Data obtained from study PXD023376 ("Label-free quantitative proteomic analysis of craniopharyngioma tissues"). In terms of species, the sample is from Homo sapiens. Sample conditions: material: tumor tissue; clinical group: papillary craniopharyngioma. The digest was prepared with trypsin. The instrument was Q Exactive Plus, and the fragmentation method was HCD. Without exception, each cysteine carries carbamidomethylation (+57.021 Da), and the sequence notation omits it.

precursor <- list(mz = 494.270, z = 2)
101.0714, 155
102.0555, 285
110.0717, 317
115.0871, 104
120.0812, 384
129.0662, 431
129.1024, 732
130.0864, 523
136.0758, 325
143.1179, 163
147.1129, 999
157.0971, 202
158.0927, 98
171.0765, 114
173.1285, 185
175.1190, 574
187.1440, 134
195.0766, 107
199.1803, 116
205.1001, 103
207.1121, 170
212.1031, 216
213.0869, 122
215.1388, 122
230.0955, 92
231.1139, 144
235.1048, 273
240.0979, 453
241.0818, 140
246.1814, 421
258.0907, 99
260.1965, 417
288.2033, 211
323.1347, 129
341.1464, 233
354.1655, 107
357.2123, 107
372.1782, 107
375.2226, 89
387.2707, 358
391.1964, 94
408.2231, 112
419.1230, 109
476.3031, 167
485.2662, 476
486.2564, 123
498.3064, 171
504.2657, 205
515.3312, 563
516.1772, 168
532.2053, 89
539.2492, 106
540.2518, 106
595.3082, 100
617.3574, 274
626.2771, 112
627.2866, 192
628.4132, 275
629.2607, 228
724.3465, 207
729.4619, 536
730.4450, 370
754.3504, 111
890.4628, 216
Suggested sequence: QELLEEVK 99%
Monoisotopic mass: 986.5284 Da | Explained intensity: 39% | Bonds covered: 6 of 7 | Protein match: Vasodilator-stimulated phosphoprotein (VASP, P50552) | Measured neutral mass: 986.525 Da | Residues whose order the peaks leave open: Q1-E2
Assigned peaks:
101.0714, 155 a1
102.0555, 285 Imm-E
110.0717, 317 ?
115.0871, 104 ?
120.0812, 384 ?
129.0662, 431 ?
129.1024, 732 y1-H2O
130.0864, 523 y1-NH3
136.0758, 325 ?
143.1179, 163 ?
147.1129, 999 y1
157.0971, 202 ?
158.0927, 98 ?
171.0765, 114 ?
173.1285, 185 ?
175.1190, 574 ?
187.1440, 134 ?
195.0766, 107 ?
199.1803, 116 ?
205.1001, 103 ?
207.1121, 170 ?
212.1031, 216 ?
213.0869, 122 ?
215.1388, 122 ?
230.0955, 92 ?
231.1139, 144 ?
235.1048, 273 ?
240.0979, 453 b2-H2O
241.0818, 140 b2-NH3
246.1814, 421 y2
258.0907, 99 ?
260.1965, 417 ?
288.2033, 211 ?
323.1347, 129 ?
341.1464, 233 ?
354.1655, 107 b3-NH3
357.2123, 107 y3-H2O
372.1782, 107 LEE internal
375.2226, 89 y3
387.2707, 358 ?
391.1964, 94 ?
408.2231, 112 ?
419.1230, 109 ?
476.3031, 167 ?
485.2662, 476 parent-H2O^2
486.2564, 123 y4-H2O
498.3064, 171 ?
504.2657, 205 y4
515.3312, 563 ?
516.1772, 168 ?
532.2053, 89 ?
539.2492, 106 ?
540.2518, 106 ?
595.3082, 100 b5-H2O
617.3574, 274 y5
626.2771, 112 ?
627.2866, 192 ?
628.4132, 275 ?
629.2607, 228 ?
724.3465, 207 b6-H2O
729.4619, 536 ?
730.4450, 370 y6
754.3504, 111 ?
890.4628, 216 ?